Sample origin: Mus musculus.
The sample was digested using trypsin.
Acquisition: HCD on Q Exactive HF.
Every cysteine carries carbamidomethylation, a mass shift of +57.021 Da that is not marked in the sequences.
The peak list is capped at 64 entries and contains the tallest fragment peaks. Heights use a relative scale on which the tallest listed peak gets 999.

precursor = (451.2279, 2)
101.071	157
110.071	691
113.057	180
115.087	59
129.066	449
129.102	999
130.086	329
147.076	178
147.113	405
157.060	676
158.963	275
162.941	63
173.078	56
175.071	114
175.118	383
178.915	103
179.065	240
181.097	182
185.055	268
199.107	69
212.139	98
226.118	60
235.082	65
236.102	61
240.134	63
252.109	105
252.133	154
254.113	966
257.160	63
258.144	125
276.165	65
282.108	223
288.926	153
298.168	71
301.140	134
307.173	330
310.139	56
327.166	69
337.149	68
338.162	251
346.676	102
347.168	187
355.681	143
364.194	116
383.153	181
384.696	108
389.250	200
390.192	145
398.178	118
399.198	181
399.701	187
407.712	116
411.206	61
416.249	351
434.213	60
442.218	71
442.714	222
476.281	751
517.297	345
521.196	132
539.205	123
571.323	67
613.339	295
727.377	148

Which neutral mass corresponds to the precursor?
Result 900.441 Da; calc: (m/z − 1.00728) × 2.

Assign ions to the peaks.
175.118 (y1), 276.165 (y2), 389.250 (y3), 476.281 (y4), 613.339 (y5), 307.173 (y5^2), 727.377 (y6), 364.194 (y6^2), 407.712 (y7^2), 175.071 (b2), 298.168 (y5-H2O^2), 355.681 (y6-NH3^2), 399.198 (y7-NH3^2), 157.060 (b2-H2O), 147.076 (a2), 442.218 (prec-H2O^2), 442.714 (prec-NH3^2), 110.071 (imm. H), 399.701 (y7-NH3^2 isotope)

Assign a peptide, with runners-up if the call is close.
SSNHSLTR
Match confidence: confident, 99%

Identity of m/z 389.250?
m/z: 389.250 | Ion: y3 | Description: the last 3 residues (LTR), charge 1+

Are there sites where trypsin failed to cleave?
None.

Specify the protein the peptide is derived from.
NACHT, LRR and PYD domains-containing protein 3 (Nlrp3, Q8R4B8), residues 849 to 856.

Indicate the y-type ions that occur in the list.
y1, y2, y3, y4, y5, y6 and y7.